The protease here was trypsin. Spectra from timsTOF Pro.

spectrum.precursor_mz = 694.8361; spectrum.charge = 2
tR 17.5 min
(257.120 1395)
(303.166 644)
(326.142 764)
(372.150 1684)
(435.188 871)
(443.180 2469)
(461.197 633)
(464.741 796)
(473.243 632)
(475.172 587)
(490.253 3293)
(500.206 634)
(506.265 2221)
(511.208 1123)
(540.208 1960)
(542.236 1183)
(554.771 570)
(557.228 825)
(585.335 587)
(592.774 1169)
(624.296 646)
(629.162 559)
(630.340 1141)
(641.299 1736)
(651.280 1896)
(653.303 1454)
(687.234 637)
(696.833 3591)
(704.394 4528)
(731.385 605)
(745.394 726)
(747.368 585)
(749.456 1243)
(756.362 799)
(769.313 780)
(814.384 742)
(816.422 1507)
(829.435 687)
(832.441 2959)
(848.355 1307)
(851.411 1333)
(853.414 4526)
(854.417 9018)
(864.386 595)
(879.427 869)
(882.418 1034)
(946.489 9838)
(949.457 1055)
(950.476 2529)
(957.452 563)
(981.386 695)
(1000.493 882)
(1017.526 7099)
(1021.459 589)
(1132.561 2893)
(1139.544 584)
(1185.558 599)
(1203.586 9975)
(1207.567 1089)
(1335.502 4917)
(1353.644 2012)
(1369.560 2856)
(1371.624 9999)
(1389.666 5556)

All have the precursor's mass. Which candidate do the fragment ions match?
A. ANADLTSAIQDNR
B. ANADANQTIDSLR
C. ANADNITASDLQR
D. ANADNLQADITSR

Candidate B. b and y ions that find a matching peak: 5 for A, 11 for B, 5 for C and 5 for D.

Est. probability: 99%
Annotated peaks:
- b3, 257.120
- b4, 372.150
- b5, 443.180
- y8-H2O++, 464.741
- y4-NH3, 473.243
- y4, 490.253
- b6-NH3, 540.208
- b6, 557.228
- y5-H2O, 585.335
- y6, 704.394
- b8-NH3, 769.313
- y7, 832.441
- y8, 946.489
- y9-NH3, 1000.493
- y9, 1017.526
- y10, 1132.561
- y11-H2O, 1185.558
- y11, 1203.586